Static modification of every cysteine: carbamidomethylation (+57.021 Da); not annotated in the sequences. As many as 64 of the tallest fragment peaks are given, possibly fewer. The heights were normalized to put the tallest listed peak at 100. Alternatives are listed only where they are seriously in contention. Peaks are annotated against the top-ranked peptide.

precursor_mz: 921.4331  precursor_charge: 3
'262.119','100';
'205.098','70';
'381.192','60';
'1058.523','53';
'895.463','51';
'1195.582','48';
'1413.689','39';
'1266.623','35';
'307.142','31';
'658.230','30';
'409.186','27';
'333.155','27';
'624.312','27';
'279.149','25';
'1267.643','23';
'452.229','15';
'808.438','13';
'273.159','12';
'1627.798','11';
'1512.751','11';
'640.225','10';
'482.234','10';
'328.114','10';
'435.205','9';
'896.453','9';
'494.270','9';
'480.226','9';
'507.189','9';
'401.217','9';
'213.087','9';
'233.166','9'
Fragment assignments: 482.234 (y4) | 624.312 (y6) | 808.438 (y8) | 895.463 (y9) | 1058.523 (y10) | 1195.582 (y11) | 1266.623 (y12) | 1413.689 (y13) | 1512.751 (y14) | 1627.798 (y15) | 205.098 (b2) | 262.119 (b3) | 409.186 (b4) | 381.192 (a4) | 213.087 (internal PD) | 328.114 (internal PDD)
Peptide matches: {"GFGFIAPDDGSADVFAHYSAIAASGYR": "99%"}
Modified residues: none; Error: +0.1 ppm; Bond coverage: 13 of 26; Precursor neutral mass: 2761.277 Da

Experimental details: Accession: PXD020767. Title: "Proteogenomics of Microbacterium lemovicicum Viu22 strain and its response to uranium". In terms of species, the sample is from Microbacterium sp. LEw-1055. Experimental condition: strain: Viu22. Digestion enzyme: trypsin. The experiment used Q Exactive HF as its mass spectrometer.